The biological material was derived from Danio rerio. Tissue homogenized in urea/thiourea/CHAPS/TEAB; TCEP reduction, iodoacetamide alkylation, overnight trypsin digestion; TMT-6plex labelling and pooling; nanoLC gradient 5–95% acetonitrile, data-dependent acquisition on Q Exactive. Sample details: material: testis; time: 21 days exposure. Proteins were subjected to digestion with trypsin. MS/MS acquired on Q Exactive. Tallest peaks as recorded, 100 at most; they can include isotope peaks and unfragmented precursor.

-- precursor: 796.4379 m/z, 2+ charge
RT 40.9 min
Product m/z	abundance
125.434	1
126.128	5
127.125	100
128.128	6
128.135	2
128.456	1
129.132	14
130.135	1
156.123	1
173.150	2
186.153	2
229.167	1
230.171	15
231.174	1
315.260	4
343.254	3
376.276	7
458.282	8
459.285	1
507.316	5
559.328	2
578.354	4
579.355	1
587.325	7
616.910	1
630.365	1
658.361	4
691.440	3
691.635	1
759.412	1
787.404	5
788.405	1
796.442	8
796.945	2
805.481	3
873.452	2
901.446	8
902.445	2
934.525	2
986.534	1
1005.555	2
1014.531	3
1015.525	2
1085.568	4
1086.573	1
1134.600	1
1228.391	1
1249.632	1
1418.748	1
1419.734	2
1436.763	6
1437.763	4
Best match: (tmt)-LDEAENLAMK(tmt) - near certain, 99%
Theoretical neutral mass: 1590.8693 Da
Error: -5.0 ppm
Fragment assignments: {"376.276": "y1", "507.316": "y2", "578.354": "y3", "691.440": "y4", "805.481": "y5", "934.525": "y6", "1005.555": "y7", "1134.600": "y8", "1249.632": "y9", "343.254": "b1", "458.282": "b2", "587.325": "b3", "658.361": "b4", "787.404": "b5", "901.446": "b6", "1014.531": "b7", "1085.568": "b8", "315.260": "a1", "559.328": "a3", "630.365": "a4", "759.412": "a5", "873.452": "a6", "986.534": "a7", "796.442": "p^2", "230.171": "whole tag", "126.128": "reporter ion", "127.125": "reporter ion", "128.128": "reporter ion", "128.135": "reporter ion", "129.132": "reporter ion", "130.135": "reporter ion", "231.174": "whole tag+i", "459.285": "b2+i", "579.355": "y3+i", "788.405": "b5+i", "796.945": "p^2+i", "902.445": "b6+i", "1086.573": "b8+i"}